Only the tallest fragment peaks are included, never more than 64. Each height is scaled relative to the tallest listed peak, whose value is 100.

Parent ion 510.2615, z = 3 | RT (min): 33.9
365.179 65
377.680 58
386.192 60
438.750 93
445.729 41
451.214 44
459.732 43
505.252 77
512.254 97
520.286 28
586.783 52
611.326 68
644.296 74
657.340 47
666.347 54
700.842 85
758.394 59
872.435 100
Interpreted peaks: 365.179 is y3, 377.680 is b6-NH3^2, 386.192 is b6^2, 451.214 is b7-NH3^2, 459.732 is b7^2, 505.252 is y8^2, 512.254 is y4, 520.286 is b4, 586.783 is y9^2, 611.326 is y5, 644.296 is y10^2, 657.340 is b5, 700.842 is y11^2, 758.394 is y6, 872.435 is y7
Possible peptides:
* KLDYHNFVFSMK | 0.99
Modifications: none | Molecular formula: C72H105N17O18S | Precursor mass error: +5.4 ppm | Share of listed intensity explained: 84% | Backbone bonds with an ion: 9 of 11 | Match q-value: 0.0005 | Observed mass: 1527.763 Da | Residues the ladder does not order: S10-K12

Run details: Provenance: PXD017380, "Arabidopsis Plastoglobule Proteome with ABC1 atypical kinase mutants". The sample was obtained from Arabidopsis thaliana. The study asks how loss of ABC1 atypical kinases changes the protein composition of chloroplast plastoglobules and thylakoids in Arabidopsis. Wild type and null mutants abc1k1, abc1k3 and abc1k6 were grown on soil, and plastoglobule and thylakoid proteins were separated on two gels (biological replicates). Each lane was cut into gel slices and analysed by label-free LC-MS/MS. Sample details: strain: Col-0; time: 2.5 weeks growth; medium: soil, 16 hour photoperiod. Enzyme: trypsin. Which instrument? Q Exactive.